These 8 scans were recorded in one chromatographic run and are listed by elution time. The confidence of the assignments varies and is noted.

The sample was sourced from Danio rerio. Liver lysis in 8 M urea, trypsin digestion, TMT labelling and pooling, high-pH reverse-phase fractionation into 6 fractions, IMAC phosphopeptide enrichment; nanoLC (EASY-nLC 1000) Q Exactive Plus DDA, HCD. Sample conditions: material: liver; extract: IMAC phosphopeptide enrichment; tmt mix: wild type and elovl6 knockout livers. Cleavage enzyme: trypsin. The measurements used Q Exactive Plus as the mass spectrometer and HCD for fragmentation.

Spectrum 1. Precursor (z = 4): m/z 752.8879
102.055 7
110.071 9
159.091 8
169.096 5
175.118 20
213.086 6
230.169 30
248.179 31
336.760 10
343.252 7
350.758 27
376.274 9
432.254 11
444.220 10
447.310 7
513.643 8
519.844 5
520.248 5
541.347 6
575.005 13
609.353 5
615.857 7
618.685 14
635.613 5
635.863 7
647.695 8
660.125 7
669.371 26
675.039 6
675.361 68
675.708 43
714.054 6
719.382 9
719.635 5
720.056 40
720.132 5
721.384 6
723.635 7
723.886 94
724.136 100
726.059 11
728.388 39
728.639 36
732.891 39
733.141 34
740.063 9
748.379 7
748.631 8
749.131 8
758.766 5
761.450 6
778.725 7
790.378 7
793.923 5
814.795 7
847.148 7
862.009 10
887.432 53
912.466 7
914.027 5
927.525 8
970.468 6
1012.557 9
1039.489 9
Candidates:
1. [+229.1629]-LK[+229.1629]PASGRPLC[+57.0215]PSMST[+79.9663]PDGWGVTR, probability 0.80
2. [+229.1629]-LK[+229.1629]PASGRPLC[+57.0215]PSMS[+79.9663]TPDGWGVTR, probability 0.15
Localization is not certain.
Assigned peaks for the leading candidate:
102.055 7 ?
110.071 9 ?
159.091 8 immonium W
169.096 5 ?
175.118 20 y1
213.086 6 ?
230.169 30 tag ion
248.179 31 ?
336.760 10 ?
343.252 7 b1
350.758 27 b2^2+
376.274 9 ?
432.254 11 y4
444.220 10 y8^2+
447.310 7 ?
513.643 8 b10^3+
519.844 5 ?
520.248 5 ?
541.347 6 ?
575.005 13 b12^3+
609.353 5 ?
615.857 7 ?
618.685 14 b13^3+
635.613 5 ?
635.863 7 ?
647.695 8 b14^3+
660.125 7 ?
669.371 26 ?
675.039 6 ?
675.361 68 ?
675.708 43 ?
714.054 6 ?
719.382 9 ?
719.635 5 ?
720.056 40 ?
720.132 5 ?
721.384 6 ?
723.635 7 ?
723.886 94 ?
724.136 100 ?
726.059 11 ?
728.388 39 prec-98^4+
728.639 36 prec-98^4+ isotope
732.891 39 ?
733.141 34 ?
740.063 9 ?
748.379 7 prec-18^4+
748.631 8 prec-17^4+
749.131 8 ?
758.766 5 ?
761.450 6 b10-17^2+
778.725 7 b17^3+
790.378 7 y7
793.923 5 ?
814.795 7 ?
847.148 7 ?
862.009 10 b12^2+
887.432 53 y8
912.466 7 ?
914.027 5 ?
927.525 8 b13^2+
970.468 6 y9-98
1012.557 9 b15-98^2+
1039.489 9 ?

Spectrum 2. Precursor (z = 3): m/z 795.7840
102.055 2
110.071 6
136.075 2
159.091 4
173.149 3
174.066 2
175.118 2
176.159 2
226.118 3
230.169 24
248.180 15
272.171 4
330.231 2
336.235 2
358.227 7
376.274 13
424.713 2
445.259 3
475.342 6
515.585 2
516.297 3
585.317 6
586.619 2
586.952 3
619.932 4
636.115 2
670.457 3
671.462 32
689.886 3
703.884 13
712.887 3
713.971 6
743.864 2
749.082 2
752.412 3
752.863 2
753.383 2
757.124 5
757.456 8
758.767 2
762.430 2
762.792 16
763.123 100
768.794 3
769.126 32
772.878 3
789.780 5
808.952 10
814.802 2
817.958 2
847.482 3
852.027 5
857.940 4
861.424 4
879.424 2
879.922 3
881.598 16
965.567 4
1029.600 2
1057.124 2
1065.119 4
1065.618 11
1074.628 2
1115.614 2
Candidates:
1. [+229.1629]-QSAS[+79.9663]FESTK[+229.1629]PIPVVK[+229.1629], probability 0.98
Order taken from the database: F5-E6, P10-I11, P12-V13
Assigned peaks:
102.055 2 immonium E
110.071 6 ?
136.075 2 ?
159.091 4 ?
173.149 3 ?
174.066 2 ?
175.118 2 ?
176.159 2 ?
226.118 3 ?
230.169 24 tag ion
248.180 15 ?
272.171 4 ?
330.231 2 a1
336.235 2 y4^2+
358.227 7 b1
376.274 13 y1
424.713 2 ?
445.259 3 b2
475.342 6 y2
515.585 2 ?
516.297 3 b3
585.317 6 b4-98
586.619 2 ?
586.952 3 ?
619.932 4 y7^2+
636.115 2 ?
670.457 3 y8^2+
671.462 32 y4
689.886 3 ?
703.884 13 b9-98^2+
712.887 3 ?
713.971 6 y9^2+
743.864 2 b9-18^2+
749.082 2 ?
752.412 3 b10-98^2+
752.863 2 ?
753.383 2 ?
757.124 5 ?
757.456 8 ?
758.767 2 ?
762.430 2 ?
762.792 16 ?
763.123 100 prec-98^3+
768.794 3 ?
769.126 32 ?
772.878 3 ?
789.780 5 prec-18^3+
808.952 10 b11-98^2+
814.802 2 ?
817.958 2 ?
847.482 3 ?
852.027 5 y11^2+
857.940 4 b11^2+
861.424 4 b6-98
879.424 2 ?
879.922 3 ?
881.598 16 y6
965.567 4 y14-98^2+
1029.600 2 ?
1057.124 2 ?
1065.119 4 ?
1065.618 11 ?
1074.628 2 ?
1115.614 2 ?

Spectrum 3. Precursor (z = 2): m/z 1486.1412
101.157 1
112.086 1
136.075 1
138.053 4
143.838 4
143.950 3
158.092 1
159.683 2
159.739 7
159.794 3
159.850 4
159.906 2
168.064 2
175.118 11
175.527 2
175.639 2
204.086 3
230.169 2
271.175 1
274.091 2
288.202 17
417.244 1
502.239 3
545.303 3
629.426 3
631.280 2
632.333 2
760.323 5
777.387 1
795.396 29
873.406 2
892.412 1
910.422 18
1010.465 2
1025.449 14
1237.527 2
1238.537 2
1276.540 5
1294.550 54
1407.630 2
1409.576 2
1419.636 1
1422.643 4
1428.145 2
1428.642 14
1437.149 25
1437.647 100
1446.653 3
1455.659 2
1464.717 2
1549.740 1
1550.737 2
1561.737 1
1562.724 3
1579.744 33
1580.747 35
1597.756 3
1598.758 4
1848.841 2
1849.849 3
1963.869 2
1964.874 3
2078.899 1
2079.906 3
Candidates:
1. [+42.0106]-S[+79.9663]AYREEIHNNLIDGPDDDYSGAELR, probability 0.99
Order taken from the database: S1-I12, P15-D16, G21-A22
Assigned peaks:
101.157 1 ?
112.086 1 immonium R-17
136.075 1 immonium Y
138.053 4 ?
143.838 4 ?
143.950 3 ?
158.092 1 y1-17
159.683 2 ?
159.739 7 ?
159.794 3 ?
159.850 4 ?
159.906 2 ?
168.064 2 ?
175.118 11 y1
175.527 2 ?
175.639 2 ?
204.086 3 ?
230.169 2 ?
271.175 1 y2-17
274.091 2 ?
288.202 17 y2
417.244 1 y3
502.239 3 b4-98
545.303 3 y5
629.426 3 ?
631.280 2 b5-98
632.333 2 y6
760.323 5 b6-98
777.387 1 y7-18
795.396 29 y7
873.406 2 b7-98
892.412 1 y8-18
910.422 18 y8
1010.465 2 b8-98
1025.449 14 y9
1237.527 2 y11
1238.537 2 y11 isotope
1276.540 5 y12-18
1294.550 54 y12
1407.630 2 ?
1409.576 2 y13
1419.636 1 ?
1422.643 4 ?
1428.145 2 ?
1428.642 14 ?
1437.149 25 prec-98^2+
1437.647 100 ?
1446.653 3 ?
1455.659 2 ?
1464.717 2 b12-98
1549.740 1 ?
1550.737 2 ?
1561.737 1 ?
1562.724 3 ?
1579.744 33 b13-98
1580.747 35 b13-98 isotope
1597.756 3 ?
1598.758 4 ?
1848.841 2 b16-98
1849.849 3 b16-98 isotope
1963.869 2 b17-98
1964.874 3 b17-98 isotope
2078.899 1 b18-98
2079.906 3 b18-98 isotope

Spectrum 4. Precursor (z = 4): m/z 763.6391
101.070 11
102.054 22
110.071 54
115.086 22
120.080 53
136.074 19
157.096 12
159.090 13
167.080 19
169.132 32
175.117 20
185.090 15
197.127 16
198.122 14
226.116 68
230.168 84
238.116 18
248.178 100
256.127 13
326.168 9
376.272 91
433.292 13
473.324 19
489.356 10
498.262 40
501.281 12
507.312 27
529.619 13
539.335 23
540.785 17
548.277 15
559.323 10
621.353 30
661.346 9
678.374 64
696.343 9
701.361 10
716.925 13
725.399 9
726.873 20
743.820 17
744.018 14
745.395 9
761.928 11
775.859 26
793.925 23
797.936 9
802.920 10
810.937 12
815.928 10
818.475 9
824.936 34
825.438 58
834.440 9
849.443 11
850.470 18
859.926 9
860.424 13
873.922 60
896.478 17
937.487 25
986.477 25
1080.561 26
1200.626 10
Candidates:
1. [+229.1629]-TTS[+79.9663]FAESC[+57.0215]K[+229.1629]PVPQPSAFGNMK[+229.1629], probability 0.35
2. [+229.1629]-T[+79.9663]TSFAESC[+57.0215]K[+229.1629]PVPQPSAFGNMK[+229.1629], probability 0.35
3. [+229.1629]-TT[+79.9663]SFAESC[+57.0215]K[+229.1629]PVPQPSAFGNMK[+229.1629], probability 0.20
4. [+229.1629]-TTSFAES[+79.9663]C[+57.0215]K[+229.1629]PVPQPSAFGNMK[+229.1629], probability 0.05
Localization is not certain.
Assigned peaks for the leading candidate:
101.070 11 immonium Q
102.054 22 immonium E
110.071 54 ?
115.086 22 ?
120.080 53 immonium F
136.074 19 ?
157.096 12 ?
159.090 13 ?
167.080 19 ?
169.132 32 ?
175.117 20 ?
185.090 15 ?
197.127 16 ?
198.122 14 ?
226.116 68 ?
230.168 84 tag ion
238.116 18 internal-PSA-18
248.178 100 ?
256.127 13 internal-PSA
326.168 9 ?
376.272 91 y1
433.292 13 ?
473.324 19 ?
489.356 10 ?
498.262 40 ?
501.281 12 b3-98
507.312 27 y2
529.619 13 ?
539.335 23 ?
540.785 17 y8^2+
548.277 15 ?
559.323 10 ?
621.353 30 y3
661.346 9 y4-17
678.374 64 y4
696.343 9 ?
701.361 10 ?
716.925 13 ?
725.399 9 ?
726.873 20 b9-98^2+
743.820 17 ?
744.018 14 ?
745.395 9 ?
761.928 11 ?
775.859 26 b9^2+
793.925 23 ?
797.936 9 ?
802.920 10 ?
810.937 12 ?
815.928 10 ?
818.475 9 ?
824.936 34 b11-98^2+
825.438 58 y5
834.440 9 ?
849.443 11 ?
850.470 18 ?
859.926 9 ?
860.424 13 ?
873.922 60 b11^2+
896.478 17 y6
937.487 25 b13-98^2+
986.477 25 b13^2+
1080.561 26 y8
1200.626 10 ?

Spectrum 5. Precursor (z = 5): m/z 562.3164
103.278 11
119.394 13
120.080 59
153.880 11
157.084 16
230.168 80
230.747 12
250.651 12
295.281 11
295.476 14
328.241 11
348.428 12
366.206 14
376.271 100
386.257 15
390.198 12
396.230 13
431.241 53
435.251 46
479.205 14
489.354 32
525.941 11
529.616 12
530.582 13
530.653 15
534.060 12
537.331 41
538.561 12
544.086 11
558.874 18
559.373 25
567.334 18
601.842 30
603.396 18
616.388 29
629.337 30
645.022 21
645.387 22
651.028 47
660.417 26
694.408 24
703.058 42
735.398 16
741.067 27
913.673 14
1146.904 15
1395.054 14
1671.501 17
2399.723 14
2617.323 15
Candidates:
1. [+229.1629]-NSPTFK[+229.1629]S[+79.9663]FEDK[+229.1629]VGNIK[+229.1629], probability 0.99
Order taken from the database: N1-S2, P3-T4, F5-K6, S7-E9, K11-V12
Assigned peaks:
103.278 11 ?
119.394 13 ?
120.080 59 immonium F
153.880 11 ?
157.084 16 ?
230.168 80 tag ion
230.747 12 ?
250.651 12 ?
295.281 11 ?
295.476 14 ?
328.241 11 ?
348.428 12 ?
366.206 14 ?
376.271 100 y1
386.257 15 ?
390.198 12 ?
396.230 13 ?
431.241 53 b2
435.251 46 ?
479.205 14 ?
489.354 32 y2
525.941 11 ?
529.616 12 ?
530.582 13 ?
530.653 15 ?
534.060 12 ?
537.331 41 ?
538.561 12 ?
544.086 11 ?
558.874 18 y6^2+
559.373 25 y6^2+ isotope
567.334 18 b6^2+
601.842 30 b7-98^2+
603.396 18 y3
616.388 29 y7^2+
629.337 30 b4
645.022 21 ?
645.387 22 ?
651.028 47 ?
660.417 26 y4
694.408 24 ?
703.058 42 ?
735.398 16 ?
741.067 27 ?
913.673 14 ?
1146.904 15 ?
1395.054 14 ?
1671.501 17 ?
2399.723 14 ?
2617.323 15 ?

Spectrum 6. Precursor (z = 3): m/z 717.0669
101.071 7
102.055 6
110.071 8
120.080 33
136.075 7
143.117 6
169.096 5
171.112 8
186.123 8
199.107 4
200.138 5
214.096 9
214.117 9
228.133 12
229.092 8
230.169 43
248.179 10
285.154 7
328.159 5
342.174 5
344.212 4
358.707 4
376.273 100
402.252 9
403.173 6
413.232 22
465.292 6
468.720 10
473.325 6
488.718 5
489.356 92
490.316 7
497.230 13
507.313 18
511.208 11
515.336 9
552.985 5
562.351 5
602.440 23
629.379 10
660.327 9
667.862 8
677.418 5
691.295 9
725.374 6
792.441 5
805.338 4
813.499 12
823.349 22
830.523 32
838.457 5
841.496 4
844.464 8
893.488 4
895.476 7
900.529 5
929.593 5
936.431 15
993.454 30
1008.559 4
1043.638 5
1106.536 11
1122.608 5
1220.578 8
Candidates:
1. [+229.1629]-NS[+79.9663]PTNLGLNVNNLLK[+229.1629], probability 0.99
Order taken from the database: P3-N5
Assigned peaks:
101.071 7 ?
102.055 6 ?
110.071 8 ?
120.080 33 ?
136.075 7 ?
143.117 6 internal-LG-28
169.096 5 ?
171.112 8 internal-LG
186.123 8 internal-NV-28
199.107 4 internal-PT
200.138 5 internal-NL-28
214.096 9 ?
214.117 9 internal-NV
228.133 12 internal-NL
229.092 8 internal-NN
230.169 43 tag ion
248.179 10 ?
285.154 7 internal-NLG
328.159 5 internal-NVN
342.174 5 internal-NNL
344.212 4 b1
358.707 4 ?
376.273 100 y1
402.252 9 ?
403.173 6 ?
413.232 22 b2-98
465.292 6 ?
468.720 10 ?
473.325 6 ?
488.718 5 ?
489.356 92 y2
490.316 7 ?
497.230 13 ?
507.313 18 ?
511.208 11 b2
515.336 9 ?
552.985 5 ?
562.351 5 ?
602.440 23 y3
629.379 10 ?
660.327 9 ?
667.862 8 ?
677.418 5 ?
691.295 9 b4-18
725.374 6 b5-98
792.441 5 ?
805.338 4 b5-18
813.499 12 y5-17
823.349 22 b5
830.523 32 y5
838.457 5 b6-98
841.496 4 ?
844.464 8 ?
893.488 4 ?
895.476 7 b7-98
900.529 5 ?
929.593 5 y6
936.431 15 b6
993.454 30 b7
1008.559 4 b8-98
1043.638 5 y7
1106.536 11 b8
1122.608 5 b9-98
1220.578 8 b9

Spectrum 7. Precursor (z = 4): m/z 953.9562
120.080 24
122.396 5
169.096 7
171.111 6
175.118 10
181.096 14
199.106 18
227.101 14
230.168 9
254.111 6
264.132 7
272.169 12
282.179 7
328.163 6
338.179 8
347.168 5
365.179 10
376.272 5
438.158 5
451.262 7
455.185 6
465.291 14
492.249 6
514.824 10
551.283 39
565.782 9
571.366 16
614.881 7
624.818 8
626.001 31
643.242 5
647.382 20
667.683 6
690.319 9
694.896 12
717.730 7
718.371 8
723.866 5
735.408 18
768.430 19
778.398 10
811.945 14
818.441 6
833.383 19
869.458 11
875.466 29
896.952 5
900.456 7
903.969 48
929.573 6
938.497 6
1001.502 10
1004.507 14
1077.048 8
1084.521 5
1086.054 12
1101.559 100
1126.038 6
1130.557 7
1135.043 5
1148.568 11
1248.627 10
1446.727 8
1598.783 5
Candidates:
1. [+229.1629]-NIK[+229.1629]DVLSC[+57.0215]FSDS[+79.9663]PPST[+79.9663]PTFPEGGNPVLYR, probability 0.65
2. [+229.1629]-NIK[+229.1629]DVLSC[+57.0215]FSDS[+79.9663]PPS[+79.9663]TPTFPEGGNPVLYR, probability 0.30
Localization is not certain.
Assigned peaks for the leading candidate:
120.080 24 immonium F
122.396 5 ?
169.096 7 ?
171.111 6 internal-PT-28
175.118 10 y1
181.096 14 internal-PT-18
199.106 18 internal-PT
227.101 14 internal-PE
230.168 9 tag ion
254.111 6 ?
264.132 7 ?
272.169 12 ?
282.179 7 ?
328.163 6 ?
338.179 8 y2
347.168 5 ?
365.179 10 ?
376.272 5 ?
438.158 5 ?
451.262 7 y3
455.185 6 internal-PEGGN
465.291 14 b4^2+
492.249 6 ?
514.824 10 b5^2+
551.283 39 y10^2+
565.782 9 ?
571.366 16 b6^2+
614.881 7 b7^2+
624.818 8 y11^2+
626.001 31 ?
643.242 5 ?
647.382 20 y5
667.683 6 ?
690.319 9 ?
694.896 12 b8^2+
717.730 7 ?
718.371 8 ?
723.866 5 y13^2+
735.408 18 ?
768.430 19 b9^2+
778.398 10 ?
811.945 14 b10^2+
818.441 6 y7
833.383 19 ?
869.458 11 b11^2+
875.466 29 y8
896.952 5 ?
900.456 7 ?
903.969 48 b12-98^2+
929.573 6 b4
938.497 6 ?
1001.502 10 ?
1004.507 14 y9
1077.048 8 ?
1084.521 5 ?
1086.054 12 ?
1101.559 100 y10
1126.038 6 ?
1130.557 7 ?
1135.043 5 b16-98^2+
1148.568 11 ?
1248.627 10 y11
1446.727 8 y13
1598.783 5 ?

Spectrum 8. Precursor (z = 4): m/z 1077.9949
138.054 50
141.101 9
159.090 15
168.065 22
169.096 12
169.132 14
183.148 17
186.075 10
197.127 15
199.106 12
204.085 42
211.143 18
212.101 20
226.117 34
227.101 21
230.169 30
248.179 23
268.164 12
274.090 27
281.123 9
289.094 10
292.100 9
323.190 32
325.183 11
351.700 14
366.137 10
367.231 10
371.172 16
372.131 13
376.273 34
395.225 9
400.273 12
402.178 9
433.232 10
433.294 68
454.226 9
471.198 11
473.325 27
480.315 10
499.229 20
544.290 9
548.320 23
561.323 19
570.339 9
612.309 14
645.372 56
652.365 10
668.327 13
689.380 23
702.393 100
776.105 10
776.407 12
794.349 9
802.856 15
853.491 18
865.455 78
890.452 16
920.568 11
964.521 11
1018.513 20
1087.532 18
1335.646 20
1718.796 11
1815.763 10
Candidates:
1. [+229.1629]-SLMQSNQS[+79.9663]WTDDLPLC[+57.0215]QLC[+57.0215]GVGSSPNC[+57.0215]VYGPDGK[+229.1629], probability 0.75
2. [+229.1629]-SLMQSNQSWT[+79.9663]DDLPLC[+57.0215]QLC[+57.0215]GVGSSPNC[+57.0215]VYGPDGK[+229.1629], probability 0.10
3. something else, probability 0.15
Localization is not certain.
Assigned peaks for the leading candidate:
138.054 50 ?
141.101 9 ?
159.090 15 immonium W
168.065 22 ?
169.096 12 ?
169.132 14 ?
183.148 17 internal-LP-28
186.075 10 ?
197.127 15 ?
199.106 12 ?
204.085 42 ?
211.143 18 internal-LP
212.101 20 internal-PN
226.117 34 ?
227.101 21 ?
230.169 30 tag ion
248.179 23 ?
268.164 12 ?
274.090 27 ?
281.123 9 ?
289.094 10 internal-C[+57.0215]Q
292.100 9 ?
323.190 32 y4^2+
325.183 11 ?
351.700 14 y5^2+
366.137 10 ?
367.231 10 ?
371.172 16 internal-PLC[+57.0215]
372.131 13 internal-PNC[+57.0215]
376.273 34 y1
395.225 9 ?
400.273 12 ?
402.178 9 internal-LC[+57.0215]Q
433.232 10 y6^2+
433.294 68 y2
454.226 9 ?
471.198 11 internal-PNC[+57.0215]V
473.325 27 ?
480.315 10 ?
499.229 20 internal-PLC[+57.0215]Q
544.290 9 ?
548.320 23 y3
561.323 19 b3
570.339 9 ?
612.309 14 internal-PLC[+57.0215]QL
645.372 56 y4
652.365 10 ?
668.327 13 y10^2+
689.380 23 b4
702.393 100 y5
776.105 10 ?
776.407 12 b5
794.349 9 ?
802.856 15 ?
853.491 18 ?
865.455 78 y6
890.452 16 b6
920.568 11 ?
964.521 11 y7
1018.513 20 b7
1087.532 18 b8-98
1335.646 20 y10
1718.796 11 ?
1815.763 10 b13